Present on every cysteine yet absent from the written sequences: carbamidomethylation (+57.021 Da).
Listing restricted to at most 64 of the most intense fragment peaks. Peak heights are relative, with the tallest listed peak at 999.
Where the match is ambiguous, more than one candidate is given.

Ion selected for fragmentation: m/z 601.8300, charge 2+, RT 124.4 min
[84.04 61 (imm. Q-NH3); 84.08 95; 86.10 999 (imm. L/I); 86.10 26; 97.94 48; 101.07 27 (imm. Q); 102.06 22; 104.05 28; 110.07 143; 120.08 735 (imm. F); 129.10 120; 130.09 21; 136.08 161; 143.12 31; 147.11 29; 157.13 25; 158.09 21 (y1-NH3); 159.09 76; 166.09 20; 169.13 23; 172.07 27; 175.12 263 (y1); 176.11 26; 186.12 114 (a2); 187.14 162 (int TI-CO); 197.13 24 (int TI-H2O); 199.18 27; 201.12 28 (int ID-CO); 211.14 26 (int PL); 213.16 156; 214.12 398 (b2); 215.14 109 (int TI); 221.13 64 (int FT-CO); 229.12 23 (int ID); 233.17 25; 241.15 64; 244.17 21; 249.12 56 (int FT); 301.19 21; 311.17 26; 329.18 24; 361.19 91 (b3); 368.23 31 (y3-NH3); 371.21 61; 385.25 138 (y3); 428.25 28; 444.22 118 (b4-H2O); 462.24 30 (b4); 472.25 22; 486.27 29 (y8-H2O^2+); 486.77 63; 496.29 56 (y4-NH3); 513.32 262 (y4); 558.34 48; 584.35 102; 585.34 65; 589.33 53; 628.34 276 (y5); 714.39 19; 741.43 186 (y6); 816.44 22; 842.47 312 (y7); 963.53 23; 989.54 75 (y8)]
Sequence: (+43.01)-GLFTIDQPLR (fairly confident, 85%); none of these (doubtful, 15%)
Elemental formula: C54H87N15O16
Theoretical neutral mass: 1201.6455 Da
Bonds covered: 7 of 9
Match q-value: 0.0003
Observed mass: 1201.645 Da
Order not fixed by the main ion series: G1-L2, P8-L9

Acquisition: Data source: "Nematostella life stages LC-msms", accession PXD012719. The biological source of the sample is Nematostella vectensis. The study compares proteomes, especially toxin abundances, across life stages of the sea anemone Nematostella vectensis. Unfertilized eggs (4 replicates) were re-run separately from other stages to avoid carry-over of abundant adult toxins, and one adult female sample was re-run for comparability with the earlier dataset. The peptides result from digestion with trypsin. The spectra come from Q Exactive, and fragmentation was by HCD.